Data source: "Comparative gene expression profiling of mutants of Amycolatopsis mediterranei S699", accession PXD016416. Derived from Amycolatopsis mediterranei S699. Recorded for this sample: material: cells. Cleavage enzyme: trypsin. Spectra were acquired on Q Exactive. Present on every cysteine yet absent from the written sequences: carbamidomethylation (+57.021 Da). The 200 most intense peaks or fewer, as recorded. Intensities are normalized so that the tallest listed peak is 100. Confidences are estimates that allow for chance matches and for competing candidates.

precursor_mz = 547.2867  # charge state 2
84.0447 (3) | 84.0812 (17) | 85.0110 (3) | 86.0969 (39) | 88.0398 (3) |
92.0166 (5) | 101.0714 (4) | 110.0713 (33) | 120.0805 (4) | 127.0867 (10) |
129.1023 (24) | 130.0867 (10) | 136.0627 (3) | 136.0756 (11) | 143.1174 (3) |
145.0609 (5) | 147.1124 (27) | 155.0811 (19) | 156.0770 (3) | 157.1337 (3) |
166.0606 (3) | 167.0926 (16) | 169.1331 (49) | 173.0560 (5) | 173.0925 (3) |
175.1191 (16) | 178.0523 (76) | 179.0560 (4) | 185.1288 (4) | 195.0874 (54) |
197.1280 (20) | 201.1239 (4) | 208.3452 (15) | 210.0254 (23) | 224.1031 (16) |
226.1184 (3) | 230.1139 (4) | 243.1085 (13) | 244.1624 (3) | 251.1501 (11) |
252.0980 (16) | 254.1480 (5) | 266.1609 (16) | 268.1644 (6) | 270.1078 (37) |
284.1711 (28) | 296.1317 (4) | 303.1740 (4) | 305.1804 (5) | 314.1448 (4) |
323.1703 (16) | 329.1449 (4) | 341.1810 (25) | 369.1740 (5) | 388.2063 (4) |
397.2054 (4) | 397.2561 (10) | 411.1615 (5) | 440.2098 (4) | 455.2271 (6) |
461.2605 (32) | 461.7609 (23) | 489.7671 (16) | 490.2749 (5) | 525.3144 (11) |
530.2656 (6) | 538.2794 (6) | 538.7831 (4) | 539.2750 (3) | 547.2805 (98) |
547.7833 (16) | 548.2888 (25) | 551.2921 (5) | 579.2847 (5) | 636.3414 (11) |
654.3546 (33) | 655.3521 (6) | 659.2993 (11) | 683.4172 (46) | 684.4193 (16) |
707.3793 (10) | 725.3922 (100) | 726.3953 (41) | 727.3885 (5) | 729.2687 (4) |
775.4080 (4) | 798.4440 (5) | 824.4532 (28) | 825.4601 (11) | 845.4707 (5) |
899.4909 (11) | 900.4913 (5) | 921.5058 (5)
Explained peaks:
147.1124 → y1 +K
284.1711 → y2 +H
397.2561 → y3 +L
525.3144 → y4 +Q
654.3546 → y5 +E
725.3922 → y6 +A
824.4532 → y7 +V
921.5058 → y8 +P
461.2605 → y8++
489.7671 → y9++ +G
173.0560 → b2 +DG
270.1078 → b3 +P
369.1740 → b4 +V
440.2098 → b5 +A
129.1023 → y1-H2O
130.0867 → y1-NH3
266.1609 → y2-H2O
636.3414 → y5-H2O
707.3793 → y6-H2O
252.0980 → b3-H2O
88.0398 → a1
145.0609 → a2
341.1810 → a4
538.2794 → prec-H2O++
547.2805 → prec++
127.0867 → int(GP-CO)
155.0811 → int(GP)
169.1331 → int(PV-CO)
197.1280 → int(PV)
251.1501 → int(LH)
254.1480 → int(GPV)
268.1644 → int(PVA)
329.1449 → int(AEQ)
397.2054 → int(PVAE)
84.0447 → Imm-E-H2O
84.0812 → Imm-K-NH3
86.0969 → Imm-L/I
101.0714 → Imm-Q
110.0713 → Imm-H
461.7609 → y8++ isotope
538.7831 → prec-H2O++ isotope
547.7833 → prec++ isotope
655.3521 → y5 isotope
726.3953 → y6 isotope
825.4601 → y7 isotope
Proposed sequence: DGPVAEQLHK - 99%
Modified residues: none
Elemental formula: C47H76N14O16
Monoisotopic mass: 1092.5564 Da
Intensity explained: 64%
Backbone bonds with an ion: 9 of 9
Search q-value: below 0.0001
Neutral mass: 1092.559 Da
Looks chimeric with: GHTDPAVLQR, 2+, precursor 547.29. Ions: y1 175.1191, b2 195.0874, y2 303.1740, b4 411.1615, y6 683.4172, y7 798.4440, y8 899.4909